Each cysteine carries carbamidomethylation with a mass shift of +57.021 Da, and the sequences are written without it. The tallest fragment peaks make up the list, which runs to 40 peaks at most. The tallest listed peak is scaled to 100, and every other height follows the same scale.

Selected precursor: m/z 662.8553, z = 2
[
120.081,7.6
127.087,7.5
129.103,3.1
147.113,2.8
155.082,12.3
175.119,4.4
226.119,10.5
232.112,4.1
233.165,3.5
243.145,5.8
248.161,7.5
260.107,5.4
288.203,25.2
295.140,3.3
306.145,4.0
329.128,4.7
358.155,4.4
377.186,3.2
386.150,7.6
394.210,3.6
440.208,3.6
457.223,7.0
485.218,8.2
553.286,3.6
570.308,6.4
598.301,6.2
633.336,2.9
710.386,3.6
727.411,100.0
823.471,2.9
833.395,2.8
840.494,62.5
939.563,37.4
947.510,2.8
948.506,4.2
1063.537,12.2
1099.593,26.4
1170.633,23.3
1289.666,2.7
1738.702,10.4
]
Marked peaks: 127.087 -> a(2) | 155.082 -> b(2) | 175.119 -> y(1) | 226.119 -> b(3) | 232.112 -> internal CV-CO | 260.107 -> internal CV | 288.203 -> y(2) | 329.128 -> internal PAC | 358.155 -> a(4) | 386.150 -> b(4) | 457.223 -> a(5) | 485.218 -> b(5) | 570.308 -> a(6) | 598.301 -> b(6) | 710.386 -> y(6)-NH3 | 727.411 -> y(6) | 823.471 -> y(7)-NH3 | 840.494 -> y(7) | 939.563 -> y(8) | 1099.593 -> y(9) | 1170.633 -> y(10)
Rank 1: GPACVLPINDIR (99%)
Modifications: only the fixed ones | Monoisotopic mass: 1323.6969 Da | Precursor error: -0.6 ppm | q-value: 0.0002 | Precursor neutral mass: 1323.696 Da | Order taken from the database: G1-P2, P7-D10

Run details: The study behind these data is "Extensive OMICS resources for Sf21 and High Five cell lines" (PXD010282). The study's record names Spodoptera frugiperda and Trichoplusia ni. Conditions of this sample: strain: High Five; material: cells; extract: tryptic peptides, high pH reversed-phase prefractionated; method: MaxQuant Andromeda peak list, HCD FTMS. Digestion: trypsin. Where isotope peaks gave a fragment's charge, it was converted to its singly charged m/z.